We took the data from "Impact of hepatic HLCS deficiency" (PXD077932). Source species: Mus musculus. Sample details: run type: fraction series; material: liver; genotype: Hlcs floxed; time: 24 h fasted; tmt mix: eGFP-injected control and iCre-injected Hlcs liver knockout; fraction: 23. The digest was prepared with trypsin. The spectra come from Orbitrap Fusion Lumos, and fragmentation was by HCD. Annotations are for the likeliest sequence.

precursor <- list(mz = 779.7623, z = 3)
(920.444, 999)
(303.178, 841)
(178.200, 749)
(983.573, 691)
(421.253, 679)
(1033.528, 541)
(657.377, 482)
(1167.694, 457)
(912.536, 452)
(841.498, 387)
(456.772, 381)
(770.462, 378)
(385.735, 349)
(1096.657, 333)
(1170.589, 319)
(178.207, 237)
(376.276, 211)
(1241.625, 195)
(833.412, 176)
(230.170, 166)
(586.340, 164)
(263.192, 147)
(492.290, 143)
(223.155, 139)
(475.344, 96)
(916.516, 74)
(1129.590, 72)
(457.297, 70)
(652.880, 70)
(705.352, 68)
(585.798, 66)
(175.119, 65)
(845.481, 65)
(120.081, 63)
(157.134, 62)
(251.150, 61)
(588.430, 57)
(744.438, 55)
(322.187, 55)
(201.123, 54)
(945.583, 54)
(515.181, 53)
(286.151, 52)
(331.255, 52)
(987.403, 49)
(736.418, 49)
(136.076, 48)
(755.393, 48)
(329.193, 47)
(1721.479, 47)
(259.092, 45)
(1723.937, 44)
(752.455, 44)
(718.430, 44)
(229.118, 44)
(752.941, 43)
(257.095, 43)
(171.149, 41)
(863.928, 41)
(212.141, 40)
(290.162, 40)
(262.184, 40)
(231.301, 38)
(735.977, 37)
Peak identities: 175.12 is y1+ +R, 303.18 is y2+ +Q, 705.35 is y6+, 833.41 is y8+ +GA, 920.44 is y9+ +S, 1033.53 is y10+ +I, 1170.59 is y11+ +H, 585.80 is y11++, 1241.63 is y12+ +A, 457.30 is b3+ +[+229.1629]-GAV, 586.34 is b4+ +E, 657.38 is b5+ +A, 770.46 is b6+ +L, 841.50 is b7+ +A, 912.54 is b8+ +A, 983.57 is b9+ +A, 1096.66 is b10+ +L, 1167.69 is b11+ +A, 652.88 is b12++ +H, 752.94 is b14++ +IS, 286.15 is y2-NH3+, 752.46 is b6-H2O+, 201.12 is internal IS, 223.16 is internal HI-CO, 229.12 is internal VE, 251.15 is internal HI, 322.19 is internal LAH, 230.17 is tag ion
Peptide candidates: {"[+229.1629]-GAVEALAAALAHISGATSVDQR": "99%"}
Modifications: a TMT 6/10/11-plex tag on the N-terminus | Formula: C97[13C]4H170N29[15N]O33 | Precursor error: -0.0 ppm | Cleavages seen: 15 of 21 | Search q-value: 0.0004 | Precursor neutral mass: 2336.265 Da | Stretches of unproven order: G1-V3, G15-A16, T17-D20